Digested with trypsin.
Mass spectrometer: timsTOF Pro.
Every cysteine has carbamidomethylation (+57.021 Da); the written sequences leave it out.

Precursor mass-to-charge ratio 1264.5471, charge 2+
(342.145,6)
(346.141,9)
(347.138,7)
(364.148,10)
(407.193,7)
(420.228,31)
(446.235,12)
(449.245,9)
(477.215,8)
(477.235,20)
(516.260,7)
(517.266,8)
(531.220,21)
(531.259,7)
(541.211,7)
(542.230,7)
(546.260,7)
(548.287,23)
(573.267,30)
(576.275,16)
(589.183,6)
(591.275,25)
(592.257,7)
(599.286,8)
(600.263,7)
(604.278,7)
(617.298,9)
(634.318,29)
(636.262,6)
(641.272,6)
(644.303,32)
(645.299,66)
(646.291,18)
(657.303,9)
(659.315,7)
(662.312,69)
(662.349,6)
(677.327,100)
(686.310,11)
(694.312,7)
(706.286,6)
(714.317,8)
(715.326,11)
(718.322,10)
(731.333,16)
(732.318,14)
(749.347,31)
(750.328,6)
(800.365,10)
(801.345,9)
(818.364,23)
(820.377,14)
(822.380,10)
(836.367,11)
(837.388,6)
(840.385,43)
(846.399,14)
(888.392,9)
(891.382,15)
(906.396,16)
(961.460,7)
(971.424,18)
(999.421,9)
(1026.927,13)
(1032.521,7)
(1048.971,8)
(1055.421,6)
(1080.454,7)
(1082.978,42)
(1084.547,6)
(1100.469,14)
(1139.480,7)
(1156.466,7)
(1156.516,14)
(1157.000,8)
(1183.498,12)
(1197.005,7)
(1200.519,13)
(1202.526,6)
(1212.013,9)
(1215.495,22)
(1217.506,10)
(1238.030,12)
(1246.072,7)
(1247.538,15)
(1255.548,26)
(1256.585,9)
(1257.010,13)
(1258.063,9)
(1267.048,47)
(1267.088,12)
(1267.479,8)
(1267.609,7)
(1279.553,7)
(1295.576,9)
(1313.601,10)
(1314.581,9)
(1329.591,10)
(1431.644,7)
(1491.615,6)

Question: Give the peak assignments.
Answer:
y3 420.228
y4 548.287
y5 677.327
y6 840.385
y7 971.424
y8 1100.469
y9 1215.495
y18++ 1082.978
y19++ 1156.516
b3 364.148
b4 477.235
b5 591.275
b6 662.312
b7 749.347
b8 836.367
b11 1200.519
b12 1313.601
y4-NH3 531.259
y5-H2O 659.315
y6-H2O 822.380
b3-H2O 346.141
b5-H2O 573.267
b6-H2O 644.303
b6-NH3 645.299
b7-H2O 731.333
b7-NH3 732.318
b8-H2O 818.364
b9-NH3 906.396
b11-NH3 1183.498
b12-H2O 1295.576
a6 634.318
p-H2O++ 1255.548
int. EQWS 531.220

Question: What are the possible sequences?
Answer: ESFLNASSSNYIDEMYEQWSK
Conf.: 0.99